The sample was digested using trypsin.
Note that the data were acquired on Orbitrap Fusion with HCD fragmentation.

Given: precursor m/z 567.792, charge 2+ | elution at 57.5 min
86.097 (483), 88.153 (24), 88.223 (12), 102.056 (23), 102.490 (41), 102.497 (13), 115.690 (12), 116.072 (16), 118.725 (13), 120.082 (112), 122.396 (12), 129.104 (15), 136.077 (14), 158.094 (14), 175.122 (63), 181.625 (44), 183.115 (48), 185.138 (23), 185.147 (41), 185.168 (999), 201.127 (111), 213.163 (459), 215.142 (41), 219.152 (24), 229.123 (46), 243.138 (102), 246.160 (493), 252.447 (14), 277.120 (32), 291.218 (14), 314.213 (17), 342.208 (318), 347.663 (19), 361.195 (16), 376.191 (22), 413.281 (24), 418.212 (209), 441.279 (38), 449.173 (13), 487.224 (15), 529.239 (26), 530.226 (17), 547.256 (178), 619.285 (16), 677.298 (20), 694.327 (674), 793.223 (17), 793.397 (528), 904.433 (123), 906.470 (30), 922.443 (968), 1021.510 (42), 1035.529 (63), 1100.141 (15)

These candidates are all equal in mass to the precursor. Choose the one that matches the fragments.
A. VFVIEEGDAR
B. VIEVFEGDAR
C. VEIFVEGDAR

It is B, VIEVFEGDAR. b and y ions matched to peaks: 5 for A, 12 for B and 8 for C.

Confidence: near certain, 99%
Interpreted peaks:
- Imm-L/I, 86.10
- Imm-E, 102.06
- Imm-F, 120.08
- y1-17, 158.09
- y1, 175.12
- a2, 185.17
- internal-EV-28, 201.13
- b2, 213.16
- internal-IE-28, 215.14
- internal-EV, 229.12
- internal-IE, 243.14
- y2, 246.16
- internal-FE, 277.12
- a3, 314.21
- b3, 342.21
- y6^2, 347.66
- internal-EVF, 376.19
- a4, 413.28
- y4, 418.21
- b4, 441.28
- internal-FEGD, 449.17
- y5-17, 530.23
- y5, 547.26
- y6-17, 677.30
- y6, 694.33
- y7, 793.40
- y8-18, 904.43
- y8, 922.44
- y9, 1035.53